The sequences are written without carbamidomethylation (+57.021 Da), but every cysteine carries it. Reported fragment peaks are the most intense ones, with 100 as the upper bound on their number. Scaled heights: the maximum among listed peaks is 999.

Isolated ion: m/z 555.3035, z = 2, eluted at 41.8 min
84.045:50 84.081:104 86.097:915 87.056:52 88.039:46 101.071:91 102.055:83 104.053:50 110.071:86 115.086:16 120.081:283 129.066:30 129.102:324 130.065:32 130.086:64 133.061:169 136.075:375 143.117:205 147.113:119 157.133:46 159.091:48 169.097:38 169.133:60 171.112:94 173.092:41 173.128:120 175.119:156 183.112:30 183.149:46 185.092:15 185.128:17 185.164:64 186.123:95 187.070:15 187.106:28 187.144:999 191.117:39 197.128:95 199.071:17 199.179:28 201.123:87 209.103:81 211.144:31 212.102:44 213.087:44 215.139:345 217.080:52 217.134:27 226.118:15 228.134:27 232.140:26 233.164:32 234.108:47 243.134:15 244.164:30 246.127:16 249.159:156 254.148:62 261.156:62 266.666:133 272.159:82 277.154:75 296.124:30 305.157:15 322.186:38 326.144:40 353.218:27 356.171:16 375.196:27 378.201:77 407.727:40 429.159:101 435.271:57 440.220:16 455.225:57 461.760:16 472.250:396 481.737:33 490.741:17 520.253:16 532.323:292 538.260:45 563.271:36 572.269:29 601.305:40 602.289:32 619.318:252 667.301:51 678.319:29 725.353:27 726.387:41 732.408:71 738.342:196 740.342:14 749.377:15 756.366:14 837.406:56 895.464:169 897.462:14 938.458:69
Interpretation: TIYIFPNNK, 0.99
PTMs: none; Elemental formula: C53H80N12O14; Precursor error: +0.7 ppm; Cleavages seen: 7 of 8; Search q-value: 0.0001; Stretches of unproven order: T1-I2
Fragment annotation: a2 = 187.144, imm. L/I = 86.097, y4 = 472.250, imm. Y = 136.075, b2 = 215.139, y1-H2O = 129.102, imm. F = 120.081, y5 = 619.318, y7 = 895.464, internal IY-CO = 249.159, y1 = 147.113, imm. K-NH3 = 84.081, b2-H2O = 197.128, b3 = 378.201, internal IY = 277.154, y6 = 732.408, y1-NH3 = 130.086, y2 = 261.156, y4-NH3 = 455.225, imm. N = 87.056, internal PN = 212.102, internal PNN = 326.144, y5-NH3 = 602.289, y3 = 375.196

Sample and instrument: Protease used: trypsin.